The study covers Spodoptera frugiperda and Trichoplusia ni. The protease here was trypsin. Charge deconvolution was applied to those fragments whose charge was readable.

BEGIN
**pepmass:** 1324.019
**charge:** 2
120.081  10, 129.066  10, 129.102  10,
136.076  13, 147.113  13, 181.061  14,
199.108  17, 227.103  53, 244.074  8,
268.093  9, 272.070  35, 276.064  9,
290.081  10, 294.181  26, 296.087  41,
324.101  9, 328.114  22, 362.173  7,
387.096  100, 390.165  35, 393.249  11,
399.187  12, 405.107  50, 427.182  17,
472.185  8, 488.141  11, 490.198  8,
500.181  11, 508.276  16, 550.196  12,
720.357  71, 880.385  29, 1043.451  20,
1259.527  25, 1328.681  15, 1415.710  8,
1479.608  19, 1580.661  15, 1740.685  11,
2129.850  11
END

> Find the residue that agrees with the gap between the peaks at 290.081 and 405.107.
It works out to 115.026, which fits aspartate (D) (residue mass 115.027).

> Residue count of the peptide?
Length: 21 residues.

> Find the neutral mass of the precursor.
The calculation (m/z − 1.00728) × 2 returns 2646.023 Da.

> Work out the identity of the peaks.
{"y1": 147.11, "y2": 294.18, "y3": 393.25, "y4": 508.28, "y6": 720.36, "y7": 880.39, "y8": 1043.45, "y10": 1259.53, "y12": 1479.61, "y13": 1580.66, "y14": 1740.69, "y17": 2129.85, "b2": 290.08, "b3": 405.11, "y1-H2O": 129.10, "b2-H2O": 272.07, "b3-H2O": 387.10, "b4-H2O": 500.18, "internal-PE-CO": 199.11, "internal-PE": 227.10, "internal-C[Carbamidomethyl]D": 276.06, "internal-YC[Carbamidomethyl]": 324.10, "internal-PDD": 328.11, "internal-DVF": 362.17, "internal-PEY": 390.17, "internal-PDDV": 427.18, "internal-C[Carbamidomethyl]PDD": 488.14, "internal-PEYC[Carbamidomethyl]": 550.20, "immonium F": 120.08, "immonium Y": 136.08}

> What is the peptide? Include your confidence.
{"EC[Carbamidomethyl]DLPEYC[Carbamidomethyl]TGYSEYC[Carbamidomethyl]PDDVFK": "almost certain"}

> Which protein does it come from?
Disintegrin and metalloproteinase domain-containing protein 12 isoform X1 (LOC118270259, A0A9R0EXR1, Spodoptera frugiperda), residues 518 to 538 (shared; other genes: 1).

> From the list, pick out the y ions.
y1, y2, y3, y4, y6, y7, y8, y10, y12, y13, y14 and y17.